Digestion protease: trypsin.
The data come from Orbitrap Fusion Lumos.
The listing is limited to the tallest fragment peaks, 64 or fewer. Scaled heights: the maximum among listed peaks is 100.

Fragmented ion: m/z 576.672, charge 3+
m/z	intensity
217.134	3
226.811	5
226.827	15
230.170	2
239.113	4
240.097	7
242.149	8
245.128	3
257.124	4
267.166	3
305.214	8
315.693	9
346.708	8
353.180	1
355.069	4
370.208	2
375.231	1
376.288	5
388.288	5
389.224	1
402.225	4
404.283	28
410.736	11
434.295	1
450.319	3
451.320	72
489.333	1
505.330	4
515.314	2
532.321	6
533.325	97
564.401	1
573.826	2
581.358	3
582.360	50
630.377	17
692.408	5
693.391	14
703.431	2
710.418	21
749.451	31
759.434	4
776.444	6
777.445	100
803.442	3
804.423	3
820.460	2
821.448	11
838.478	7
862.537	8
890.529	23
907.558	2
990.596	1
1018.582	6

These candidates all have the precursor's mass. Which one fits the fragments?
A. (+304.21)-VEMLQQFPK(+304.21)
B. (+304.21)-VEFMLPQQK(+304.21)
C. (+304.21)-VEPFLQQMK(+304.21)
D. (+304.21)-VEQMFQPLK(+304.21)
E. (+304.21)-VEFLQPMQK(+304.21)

Best fit: C
Match counts for b and y ions: 4 for A, 3 for B, 10 for C, 4 for D and 5 for E.

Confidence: near certain
Marked peaks:
451.320 y1
582.360 y2
710.418 y3
838.478 y4
404.283 b1
533.325 b2
630.377 b3
777.445 b4
890.529 b5
1018.582 b6
434.295 y1-NH3
692.408 y3-H2O
693.391 y3-NH3
820.460 y4-H2O
821.448 y4-NH3
515.314 b2-H2O
759.434 b4-H2O
376.288 a1
505.330 a2
749.451 a4
862.537 a5
990.596 a6
217.134 PF-CO internal
242.149 LQ internal
245.128 PF internal
257.124 QQ internal
370.208 LQQ internal
305.214 whole tag